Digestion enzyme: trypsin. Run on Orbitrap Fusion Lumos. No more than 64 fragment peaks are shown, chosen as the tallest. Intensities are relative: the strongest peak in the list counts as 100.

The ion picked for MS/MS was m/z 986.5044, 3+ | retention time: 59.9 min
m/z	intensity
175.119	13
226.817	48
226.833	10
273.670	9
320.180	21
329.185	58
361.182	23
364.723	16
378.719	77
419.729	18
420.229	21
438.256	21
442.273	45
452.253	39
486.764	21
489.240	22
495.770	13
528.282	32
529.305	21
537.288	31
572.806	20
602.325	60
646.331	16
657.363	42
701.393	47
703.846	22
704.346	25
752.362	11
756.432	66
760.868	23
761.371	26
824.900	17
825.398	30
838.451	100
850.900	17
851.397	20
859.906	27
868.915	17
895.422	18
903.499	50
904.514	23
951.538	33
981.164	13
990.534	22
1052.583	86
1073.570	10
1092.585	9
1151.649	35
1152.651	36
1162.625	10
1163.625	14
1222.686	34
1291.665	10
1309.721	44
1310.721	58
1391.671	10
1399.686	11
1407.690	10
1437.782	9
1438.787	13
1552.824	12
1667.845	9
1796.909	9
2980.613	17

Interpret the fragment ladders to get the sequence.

The precursor ion at m/z 986.5044 carries charge 3+, so its neutral mass is 2956.491 Da.

Reading from the C-terminal end, the y series starts at water plus a proton (19.018):
y1 175.119: +156.101 = R
y? 361.182: +186.063 = perhaps W, or A + D, or E + G (order unknown)
y? 489.240: +128.058 = Q
y? 602.325: +113.085 = L/I
y? 701.393: +99.068 = V
y? 838.451: +137.058 = H
y? 951.538: +113.087 = L/I
y? 1052.583: +101.045 = T
y? 1151.649: +99.066 = V
y? 1222.686: +71.037 = A
y? 1309.721: +87.035 = S
y? 1437.782: +128.061 = Q
Remaining mass between the last y ion and MH+: 1519.72 = a gap, not read here

Here is the b series, read from the N-terminus and starting from a proton (1.007):
b1 442.273: +441.266 = H with the terminal +304.21
b2 529.305: +87.032 = S
b3 657.363: +128.058 = Q
b4 756.432: +99.069 = V
b5 903.499: +147.067 = F
b6 990.534: +87.035 = S
b8 1162.625: +172.091 = perhaps A + T (order unknown)
b9 1291.665: +129.040 = E

From b 1291.665, y 1437.782 and the neutral mass: 229.06 = perhaps D + N (order unknown)

The steps fix [+304.2071]-HSQVFS<gap 172.091>E<gap 229.06>QSAVTLHVLQ<gap 186.063>R, where a mass stands for residues that they leave open. Leu and Ile weigh the same, so both are written L.

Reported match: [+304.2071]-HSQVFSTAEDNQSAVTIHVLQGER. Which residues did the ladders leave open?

172.091: TA, 172.085 by calculation
229.06: DN, 229.070 by calculation
186.063: GE, 186.064 by calculation
Whole peptide: calculated 2956.496 Da, measured 2956.491.

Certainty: confident, 99%
Fragment assignments: y1+ = 175.119, b3-H2O++ = 320.180, b3++ = 329.185, y3+ = 361.182, b4++ = 378.719, y7++ = 419.729, b1+ = 442.273, b5++ = 452.253, b6-H2O++ = 486.764, y4+ = 489.240, b6++ = 495.770, b2+ = 529.305, b7-H2O++ = 537.288, b8-H2O++ = 572.806, y5+ = 602.325, b9++ = 646.331, b3+ = 657.363, y6+ = 701.393, b10++ = 703.846, b10++ 13C = 704.346, b11-NH3++ = 752.362, b4+ = 756.432, b11++ = 760.868, b11++ 13C = 761.371, b12++ = 824.900, b12++ 13C = 825.398, y7+ = 838.451, b13-NH3++ = 859.906, b14-NH3++ = 895.422, b5+ = 903.499, y8+ = 951.538, b6+ = 990.534, y9+ = 1052.583, b7-H2O+ = 1073.570, y10+ = 1151.649, y10+ 13C = 1152.651, b8+ = 1162.625, b8+ 13C = 1163.625, y11+ = 1222.686, b9+ = 1291.665, y12+ = 1309.721, y12+ 13C = 1310.721, y13+ = 1437.782, y13+ 13C = 1438.787